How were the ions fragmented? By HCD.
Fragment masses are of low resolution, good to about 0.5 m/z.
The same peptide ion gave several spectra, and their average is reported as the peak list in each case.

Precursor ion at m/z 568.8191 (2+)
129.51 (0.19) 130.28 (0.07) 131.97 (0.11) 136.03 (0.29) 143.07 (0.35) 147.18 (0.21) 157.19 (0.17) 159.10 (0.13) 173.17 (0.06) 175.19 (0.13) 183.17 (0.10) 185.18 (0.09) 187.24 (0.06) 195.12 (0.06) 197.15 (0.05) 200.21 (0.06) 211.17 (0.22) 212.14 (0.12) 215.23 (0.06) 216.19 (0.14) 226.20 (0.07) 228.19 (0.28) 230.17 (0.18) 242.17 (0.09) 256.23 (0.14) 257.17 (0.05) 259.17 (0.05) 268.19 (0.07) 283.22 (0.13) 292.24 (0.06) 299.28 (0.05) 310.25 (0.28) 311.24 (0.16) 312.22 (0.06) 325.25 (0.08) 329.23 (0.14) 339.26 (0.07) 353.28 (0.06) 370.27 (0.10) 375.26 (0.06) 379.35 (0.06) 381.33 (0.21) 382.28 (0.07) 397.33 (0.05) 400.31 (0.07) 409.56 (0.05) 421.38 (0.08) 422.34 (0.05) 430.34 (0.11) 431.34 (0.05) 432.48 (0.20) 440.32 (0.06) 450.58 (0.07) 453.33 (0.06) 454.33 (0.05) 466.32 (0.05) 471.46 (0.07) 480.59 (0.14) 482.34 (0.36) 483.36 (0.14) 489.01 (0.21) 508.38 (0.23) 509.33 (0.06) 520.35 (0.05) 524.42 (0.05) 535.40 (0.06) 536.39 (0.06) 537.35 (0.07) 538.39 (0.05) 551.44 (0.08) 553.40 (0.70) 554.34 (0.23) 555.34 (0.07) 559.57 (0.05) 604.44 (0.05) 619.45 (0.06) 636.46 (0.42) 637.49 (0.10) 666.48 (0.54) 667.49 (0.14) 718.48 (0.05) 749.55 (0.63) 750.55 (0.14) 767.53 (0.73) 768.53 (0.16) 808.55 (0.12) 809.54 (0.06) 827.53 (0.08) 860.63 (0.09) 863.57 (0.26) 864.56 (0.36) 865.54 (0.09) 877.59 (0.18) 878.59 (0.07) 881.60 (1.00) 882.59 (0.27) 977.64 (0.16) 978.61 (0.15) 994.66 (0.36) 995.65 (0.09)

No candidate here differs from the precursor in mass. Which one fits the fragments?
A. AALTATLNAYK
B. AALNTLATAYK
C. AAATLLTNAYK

Selected: B, AALNTLATAYK. How many b and y ions does each candidate match? 8 for A, 14 for B and 6 for C.

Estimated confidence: 99%
Fragment annotation: 881.60 -> y8 | 767.53 -> y7 | 553.40 -> y5 | 666.48 -> y6 | 994.66 -> y9 | 482.34 -> y4 | 864.56 -> y8-NH3 | 143.07 -> b2 | 136.03 -> immonium Y | 228.19 -> a3 | 310.25 -> y2 | 882.59 -> y8 iso1 | 863.57 -> y8-H2O | 554.34 -> y5 iso1 | 381.33 -> y3 | 147.18 -> y1 | 977.64 -> y9-NH3 | 768.53 -> y7 iso1 | 483.36 -> y4 iso1 | 256.23 -> b3 | 667.49 -> y6 iso1 | 370.27 -> b4 | 995.65 -> y9 iso1 | 865.54 -> y8-NH3 iso1 | 827.53 -> b9 | 382.28 -> y3 iso1 | 471.46 -> b5 | 535.40 -> y5-H2O | 353.28 -> b4-NH3 | 292.24 -> y2-H2O | 453.33 -> b5-H2O